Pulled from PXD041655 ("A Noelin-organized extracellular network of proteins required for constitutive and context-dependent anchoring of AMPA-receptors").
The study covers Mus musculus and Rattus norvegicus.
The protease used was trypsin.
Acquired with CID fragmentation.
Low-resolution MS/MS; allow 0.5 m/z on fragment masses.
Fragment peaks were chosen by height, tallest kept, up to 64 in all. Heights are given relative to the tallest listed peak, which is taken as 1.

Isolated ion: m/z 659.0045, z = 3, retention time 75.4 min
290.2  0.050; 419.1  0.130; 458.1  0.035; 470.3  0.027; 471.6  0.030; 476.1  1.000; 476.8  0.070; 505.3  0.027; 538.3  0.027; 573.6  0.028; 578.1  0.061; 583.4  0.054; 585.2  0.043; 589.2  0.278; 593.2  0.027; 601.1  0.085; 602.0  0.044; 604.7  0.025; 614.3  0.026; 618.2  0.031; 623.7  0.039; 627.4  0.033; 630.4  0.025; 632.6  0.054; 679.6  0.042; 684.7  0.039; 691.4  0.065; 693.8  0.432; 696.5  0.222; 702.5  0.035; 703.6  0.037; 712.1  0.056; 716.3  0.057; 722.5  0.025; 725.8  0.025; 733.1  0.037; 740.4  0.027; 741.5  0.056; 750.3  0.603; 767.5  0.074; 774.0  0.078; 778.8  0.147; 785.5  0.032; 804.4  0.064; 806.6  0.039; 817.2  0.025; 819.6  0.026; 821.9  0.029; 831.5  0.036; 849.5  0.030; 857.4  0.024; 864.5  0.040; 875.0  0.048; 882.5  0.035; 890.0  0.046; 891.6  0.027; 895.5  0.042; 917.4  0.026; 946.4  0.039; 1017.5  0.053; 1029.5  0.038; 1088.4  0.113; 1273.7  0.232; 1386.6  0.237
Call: LLNEIIADFDELLGEDR (confidence 99%)
PTMs: none
Error: -1.5 ppm
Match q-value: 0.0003
Neutral mass: 1973.992 Da
Order taken from the database: N3-E4, D16-R17
Annotated peaks: 290.2 -> y2 | 419.1 -> y3 | 470.3 -> b4 | 476.1 -> y4 | 583.4 -> b5 | 589.2 -> y5 | 604.7 -> y10²⁺ | 693.8 -> b12²⁺ | 696.5 -> b6 | 702.5 -> y6 | 750.3 -> b13²⁺ | 767.5 -> b7 | 778.8 -> b14²⁺ | 831.5 -> y7 | 864.5 -> b8-H2O | 875.0 -> y15²⁺ | 882.5 -> b8 | 946.4 -> y8 | 1029.5 -> b9 | 1273.7 -> b11 | 1386.6 -> b12